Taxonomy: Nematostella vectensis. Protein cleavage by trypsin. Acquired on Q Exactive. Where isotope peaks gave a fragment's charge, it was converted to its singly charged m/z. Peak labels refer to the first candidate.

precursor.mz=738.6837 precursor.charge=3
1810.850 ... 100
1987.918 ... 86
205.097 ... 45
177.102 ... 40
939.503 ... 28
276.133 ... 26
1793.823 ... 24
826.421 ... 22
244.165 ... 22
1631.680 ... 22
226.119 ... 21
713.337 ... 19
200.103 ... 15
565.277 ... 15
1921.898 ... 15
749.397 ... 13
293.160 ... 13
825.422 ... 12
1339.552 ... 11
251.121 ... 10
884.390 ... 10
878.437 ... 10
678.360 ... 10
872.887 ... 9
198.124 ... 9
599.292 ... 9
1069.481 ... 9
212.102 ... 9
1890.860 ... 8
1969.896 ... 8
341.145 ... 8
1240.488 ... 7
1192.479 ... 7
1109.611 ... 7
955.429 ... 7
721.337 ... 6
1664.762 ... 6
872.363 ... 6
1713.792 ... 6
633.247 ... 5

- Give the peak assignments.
  y4 at 599.29 | y5 at 713.34 | y6 at 826.42 | y7 at 939.50 | y9 at 1109.61 | y14 at 1713.79 | y15 at 1810.85 | b2 at 205.10 | b3 at 276.13 | y15-NH3 at 1793.82 | a2 at 177.10 | int. QP-CO at 198.12 | int. AQ at 200.10 | int. PN at 212.10 | int. QP at 226.12 | int. PNE at 341.15

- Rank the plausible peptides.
  - GFAQPNENSC[Carbamidomethyl]GILLNWHEK, very strong, 99%

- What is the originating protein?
  Actin-related protein 2/3 complex subunit 5 (NEMVEDRAFT_v1g182709, A7RWB9), residues 112 to 130.